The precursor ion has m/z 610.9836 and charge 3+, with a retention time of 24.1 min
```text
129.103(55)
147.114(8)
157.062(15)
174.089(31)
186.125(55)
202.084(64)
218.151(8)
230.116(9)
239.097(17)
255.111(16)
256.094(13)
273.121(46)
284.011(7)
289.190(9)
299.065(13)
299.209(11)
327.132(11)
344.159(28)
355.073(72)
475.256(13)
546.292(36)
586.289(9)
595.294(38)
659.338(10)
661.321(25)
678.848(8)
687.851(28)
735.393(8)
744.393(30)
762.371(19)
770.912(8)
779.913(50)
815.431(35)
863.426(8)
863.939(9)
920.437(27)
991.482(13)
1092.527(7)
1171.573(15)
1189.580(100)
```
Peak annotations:
147.11  y1
218.15  y2
289.19  y3
475.26  y5
546.29  y6
661.32  y7
762.37  y8
920.44  y10
991.48  y11
1092.53  y12
1189.58  y13
595.29  y13++
659.34  y14++
687.85  y15++
744.39  y16++
779.91  y17++
815.43  y18++
202.08  b2
273.12  b3
344.16  b4
678.85  b15++
129.10  y1-H2O
1171.57  y13-H2O
586.29  y13-H2O++
735.39  y16-H2O++
770.91  y17-H2O++
255.11  b3-H2O
256.09  b3-NH3
327.13  b4-NH3
174.09  a2
186.13  int. GK
230.12  int. SAA
299.21  int. LGK
Peptide: NSAALGKPTAGTTDAGEAAK
Probability: 99%
Modified residues: none | Molecular formula: C75H127N23O30 | Monoisotopic mass: 1829.9119 Da | Cleavages seen: 16 of 19 | Organism: Homo sapiens | Precursor neutral mass: 1829.929 Da | Order taken from the database: N1-S2, G11-T12, G16-E17

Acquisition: The sample was obtained from Homo sapiens. Method used for fragmentation: HCD.